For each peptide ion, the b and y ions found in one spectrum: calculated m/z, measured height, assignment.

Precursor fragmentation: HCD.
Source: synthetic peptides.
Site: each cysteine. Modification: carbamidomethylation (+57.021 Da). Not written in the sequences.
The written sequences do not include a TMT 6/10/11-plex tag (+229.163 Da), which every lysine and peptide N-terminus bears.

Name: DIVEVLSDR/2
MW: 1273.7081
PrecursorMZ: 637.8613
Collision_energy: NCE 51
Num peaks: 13
175.119 80 y1
290.146 8 y2
345.197 100 b1
377.178 6 y3
458.281 57 b2
490.262 5 y4
557.350 42 b3
589.330 10 y5
686.392 49 b4
718.373 3 y6
785.461 4 b5
817.441 2 y7
930.525 4 y8

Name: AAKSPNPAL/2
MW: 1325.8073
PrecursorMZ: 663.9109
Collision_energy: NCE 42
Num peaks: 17
203.139 3 y2
300.192 21 y3
301.207 13 b1
372.244 10 b2
408.771 31 b4++
414.235 1 y4
457.297 2 b5++
511.287 2 y5
513.811 6 y8++
514.319 100 b6++
562.845 15 b7++
598.364 10 b8++
729.502 7 b3
816.534 6 b4
955.577 1 y7
1026.615 3 y8
1027.630 10 b6

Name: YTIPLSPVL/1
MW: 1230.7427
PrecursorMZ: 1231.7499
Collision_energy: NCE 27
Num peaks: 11
328.223 7 y3
393.234 5 b1
415.255 4 y4
494.281 22 b2
607.365 100 b3
625.392 25 y6
704.418 2 b4
738.476 3 y7
817.502 23 b5
904.534 54 b6
1100.655 11 b8

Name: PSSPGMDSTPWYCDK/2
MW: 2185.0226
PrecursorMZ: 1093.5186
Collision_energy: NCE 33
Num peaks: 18
376.276 100 y1
414.255 29 b2
491.303 13 y2
501.287 60 b3
651.333 27 y3
655.361 7 b5
786.402 8 b6
814.397 26 y4
901.429 62 b7
988.461 12 b8
1000.476 5 y5
1089.508 31 b9
1097.529 47 y6
1198.576 8 y7
1285.608 26 y8
1372.641 5 b11
1400.635 6 y9
1685.750 10 y12

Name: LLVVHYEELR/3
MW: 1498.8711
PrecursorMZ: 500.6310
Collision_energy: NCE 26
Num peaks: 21
175.119 10 y1
288.203 50 y2
343.254 4 b1
355.179 3 y5++
396.271 83 b5++
417.246 8 y3
423.709 73 y6++
456.338 18 b2
473.243 10 y7++
477.802 18 b6++
542.324 14 b7++
546.288 38 y4
555.407 57 b3
579.319 2 y9++
606.845 50 b8++
654.475 99 b4
663.387 5 b9++
709.352 100 y5
791.534 5 b5
846.410 26 y6
945.479 3 y7

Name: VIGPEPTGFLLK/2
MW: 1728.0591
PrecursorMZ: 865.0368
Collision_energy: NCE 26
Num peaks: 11
329.239 100 b1
376.276 38 y1
442.323 100 b2
489.360 12 y2
499.344 50 b3
700.921 38 y11++
725.440 38 b5
1004.634 25 y7
1230.729 12 y9
1287.751 38 y10
1400.835 25 y11